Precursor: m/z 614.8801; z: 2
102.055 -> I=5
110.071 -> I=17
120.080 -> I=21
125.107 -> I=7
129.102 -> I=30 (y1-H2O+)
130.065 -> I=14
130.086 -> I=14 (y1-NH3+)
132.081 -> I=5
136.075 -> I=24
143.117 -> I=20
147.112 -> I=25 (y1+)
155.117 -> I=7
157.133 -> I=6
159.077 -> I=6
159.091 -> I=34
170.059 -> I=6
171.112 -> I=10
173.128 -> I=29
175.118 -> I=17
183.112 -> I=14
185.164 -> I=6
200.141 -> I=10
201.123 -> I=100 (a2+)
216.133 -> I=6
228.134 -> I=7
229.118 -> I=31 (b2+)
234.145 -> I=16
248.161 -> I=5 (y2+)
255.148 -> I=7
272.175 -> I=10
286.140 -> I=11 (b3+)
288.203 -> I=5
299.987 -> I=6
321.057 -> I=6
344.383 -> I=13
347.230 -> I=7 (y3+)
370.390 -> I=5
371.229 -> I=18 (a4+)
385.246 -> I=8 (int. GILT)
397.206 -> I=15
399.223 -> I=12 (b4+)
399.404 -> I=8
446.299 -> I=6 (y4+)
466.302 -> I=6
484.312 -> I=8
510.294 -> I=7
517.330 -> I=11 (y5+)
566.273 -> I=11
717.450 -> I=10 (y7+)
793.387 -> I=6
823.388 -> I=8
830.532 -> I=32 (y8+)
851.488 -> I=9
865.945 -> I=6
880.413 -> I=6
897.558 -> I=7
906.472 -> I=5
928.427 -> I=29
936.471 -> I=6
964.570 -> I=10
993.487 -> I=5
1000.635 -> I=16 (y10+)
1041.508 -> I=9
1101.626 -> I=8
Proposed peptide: DLGILTVAVVTK - 0.99
Modifications: none
Calculated mass: 1227.7438 Da
Precursor mass error: +1.5 ppm
Neutral mass: 1227.746 Da

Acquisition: A multicistronic plasmid carrying several genes relevant to a synthetic cell, forming a partial minimal genome, was expressed in the recombinant PURE cell-free system. PURE reactions (37 °C, 16 h) digested overnight with trypsin in ammonium bicarbonate; nano-LC C18 (50 cm, 105 min gradient) on Q Exactive Plus, data-dependent top-10 HCD. Conditions of this sample: material: cell-free expression reaction (PURE system); time: 16 h at 37 °C; extract: tryptic digest. The digesting enzyme was trypsin.